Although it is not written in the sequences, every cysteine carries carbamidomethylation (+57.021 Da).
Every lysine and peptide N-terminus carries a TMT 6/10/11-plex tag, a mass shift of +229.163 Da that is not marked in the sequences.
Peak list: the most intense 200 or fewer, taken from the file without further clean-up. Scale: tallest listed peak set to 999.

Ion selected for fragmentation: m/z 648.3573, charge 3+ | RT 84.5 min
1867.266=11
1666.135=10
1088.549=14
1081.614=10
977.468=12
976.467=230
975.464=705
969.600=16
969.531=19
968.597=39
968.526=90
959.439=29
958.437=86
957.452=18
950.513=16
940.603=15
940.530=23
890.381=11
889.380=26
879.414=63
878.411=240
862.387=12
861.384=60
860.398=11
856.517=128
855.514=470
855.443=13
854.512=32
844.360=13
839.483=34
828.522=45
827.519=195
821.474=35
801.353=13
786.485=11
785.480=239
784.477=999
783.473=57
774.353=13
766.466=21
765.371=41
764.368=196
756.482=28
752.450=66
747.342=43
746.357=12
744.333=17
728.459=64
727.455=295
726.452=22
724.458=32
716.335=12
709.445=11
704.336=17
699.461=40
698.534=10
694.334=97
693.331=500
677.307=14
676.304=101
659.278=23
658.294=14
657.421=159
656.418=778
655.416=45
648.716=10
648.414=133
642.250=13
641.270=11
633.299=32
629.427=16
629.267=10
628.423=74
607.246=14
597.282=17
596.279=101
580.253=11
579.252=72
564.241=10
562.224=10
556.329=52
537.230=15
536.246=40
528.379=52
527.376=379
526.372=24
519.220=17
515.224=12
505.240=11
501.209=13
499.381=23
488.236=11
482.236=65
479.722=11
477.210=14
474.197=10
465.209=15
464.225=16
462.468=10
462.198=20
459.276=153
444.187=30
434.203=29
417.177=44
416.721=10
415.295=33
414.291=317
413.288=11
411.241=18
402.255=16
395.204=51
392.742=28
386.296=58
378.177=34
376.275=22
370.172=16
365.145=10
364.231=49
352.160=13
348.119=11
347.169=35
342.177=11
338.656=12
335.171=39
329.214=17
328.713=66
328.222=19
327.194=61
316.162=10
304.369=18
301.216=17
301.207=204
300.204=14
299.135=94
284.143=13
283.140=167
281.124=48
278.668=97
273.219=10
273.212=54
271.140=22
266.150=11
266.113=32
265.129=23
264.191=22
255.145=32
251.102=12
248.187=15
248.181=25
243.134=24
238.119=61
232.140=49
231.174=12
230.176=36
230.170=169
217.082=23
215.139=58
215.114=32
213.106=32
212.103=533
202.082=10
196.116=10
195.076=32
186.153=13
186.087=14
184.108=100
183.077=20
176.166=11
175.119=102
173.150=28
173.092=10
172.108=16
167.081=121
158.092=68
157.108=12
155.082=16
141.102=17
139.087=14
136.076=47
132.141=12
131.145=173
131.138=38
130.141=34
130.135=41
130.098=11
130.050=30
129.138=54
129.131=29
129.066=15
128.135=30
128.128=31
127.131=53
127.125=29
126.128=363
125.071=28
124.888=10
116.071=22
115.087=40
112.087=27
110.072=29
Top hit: ALLEAGALPNAPNSYGR
Est. probability: 99%
Could also be: -
PTMs: only the fixed ones; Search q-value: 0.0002; From protein: Cyclin-dependent kinase inhibitor 2A (CDKN2A, P42771); Residues: 30-46; Protein's organism: Homo sapiens; Neutral mass: 1942.050 Da
Identified fragments:
immonium R-NH3: 112.09
reporter: 126.13
reporter: 127.13
reporter: 127.13
reporter: 128.13
reporter: 128.14
AG internal: 129.07
reporter: 129.13
reporter: 129.14
reporter: 130.14
reporter: 130.14
reporter: 131.14
reporter: 131.15
immonium Y: 136.08
y1-H2O: 157.11
y1-NH3: 158.09
y1: 175.12
PN-CO internal: 184.11
NA internal: 186.09
NS internal: 202.08
PN internal: 212.10
PN internal isotope: 213.11
y2-NH3: 215.11
LE-CO internal: 215.14
intact tag: 230.17
intact tag isotope: 231.17
y2: 232.14
LE internal: 243.13
SY internal: 251.10
a1: 273.21
PNS-H2O internal: 281.12
PNA internal: 283.14
PNA internal isotope: 284.14
PNS internal: 299.14
b1: 301.21
y6-NH3^2: 338.66
y6^2: 347.17
NSY internal: 365.15
APNS internal: 370.17
y3-NH3: 378.18
a2: 386.30
y3: 395.20
b2: 414.29
b2 isotope: 415.30
PNSY internal: 462.20
y4-H2O: 464.23
y4-NH3: 465.21
y9-NH3^2: 479.72
y4: 482.24
y9^2: 488.24
a3: 499.38
PNSYG internal: 519.22
b3: 527.38
b3 isotope: 528.38
y5-NH3: 579.25
y5-NH3 isotope: 580.25
y5: 596.28
y5 isotope: 597.28
a4: 628.42
a4 isotope: 629.43
b4: 656.42
b4 isotope: 657.42
y6-NH3: 676.30
y6-NH3 isotope: 677.31
y6: 693.33
y6 isotope: 694.33
a5: 699.46
b5-H2O: 709.45
b5: 727.46
b5 isotope: 728.46
y7-H2O: 746.36
y7-NH3: 747.34
a6: 756.48
y7: 764.37
y7 isotope: 765.37
b6-H2O: 766.47
b6: 784.48
b6 isotope: 785.48
b6 2nd isotope: 786.49
a7: 827.52
a7 isotope: 828.52
b7: 855.51
b7 isotope: 856.52
y8-H2O: 860.40
y8-NH3: 861.38
y8-NH3 isotope: 862.39
y8: 878.41
y8 isotope: 879.41
a8: 940.60
y9-H2O: 957.45
y9-NH3: 958.44
y9-NH3 isotope: 959.44
b8: 968.60
b8 isotope: 969.60
y9: 975.46
y9 isotope: 976.47
y9 2nd isotope: 977.47
y10: 1088.55

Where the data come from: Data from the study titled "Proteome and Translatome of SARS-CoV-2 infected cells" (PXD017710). Species of origin: Homo sapiens. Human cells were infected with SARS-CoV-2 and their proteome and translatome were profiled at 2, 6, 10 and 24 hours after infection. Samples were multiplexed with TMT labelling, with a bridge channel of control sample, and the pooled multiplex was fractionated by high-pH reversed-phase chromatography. The protein sample was treated with trypsin for digestion. For these measurements the instrument was Q Exactive HF and fragmentation was done by HCD.